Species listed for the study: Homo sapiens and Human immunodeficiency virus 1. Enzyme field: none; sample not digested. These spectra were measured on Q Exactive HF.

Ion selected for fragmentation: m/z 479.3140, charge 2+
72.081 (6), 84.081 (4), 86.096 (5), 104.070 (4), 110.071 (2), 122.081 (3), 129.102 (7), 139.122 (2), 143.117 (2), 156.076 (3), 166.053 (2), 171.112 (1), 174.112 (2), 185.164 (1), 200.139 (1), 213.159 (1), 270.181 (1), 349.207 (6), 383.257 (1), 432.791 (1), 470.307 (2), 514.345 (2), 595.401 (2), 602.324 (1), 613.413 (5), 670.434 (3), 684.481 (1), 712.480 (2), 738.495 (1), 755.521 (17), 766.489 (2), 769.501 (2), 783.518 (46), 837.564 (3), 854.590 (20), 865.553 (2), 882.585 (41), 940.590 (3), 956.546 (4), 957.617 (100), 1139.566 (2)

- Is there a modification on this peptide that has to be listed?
  No.

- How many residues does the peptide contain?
  9 residues.

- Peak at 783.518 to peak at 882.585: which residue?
  The gap is 99.067, which matches valine (V), residue mass 99.068.

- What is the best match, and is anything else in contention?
  1. RTKKVGIVG	very strong

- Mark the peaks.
    957.617 p
  783.518 b7
  882.585 b8
  854.590 a8
  755.521 a7
  72.081 imm(V)
  613.413 b5
  86.096 imm(L/I)
  84.081 imm(K-NH3)
  670.434 b6
  766.489 b7-NH3
  595.401 b5-H2O
  514.345 b4
  865.553 b8-NH3
  470.307 p-H2O 2+
  432.791 b8-H2O 2+
  383.257 b7-H2O 2+
  270.181 y3-H2O

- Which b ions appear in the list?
  b4, b5, b6, b7 and b8.

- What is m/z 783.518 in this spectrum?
  The signal at m/z 783.518 corresponds to b7, namely the first 7 residues (RTKKVGI), charge 1+.

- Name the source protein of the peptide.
  Large ribosomal subunit protein eL43 (RPL37A, P61513, Homo sapiens), residues 4 to 12.

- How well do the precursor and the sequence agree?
  Taking 479.3138 as the calculated m/z, the error equals +0.4 ppm.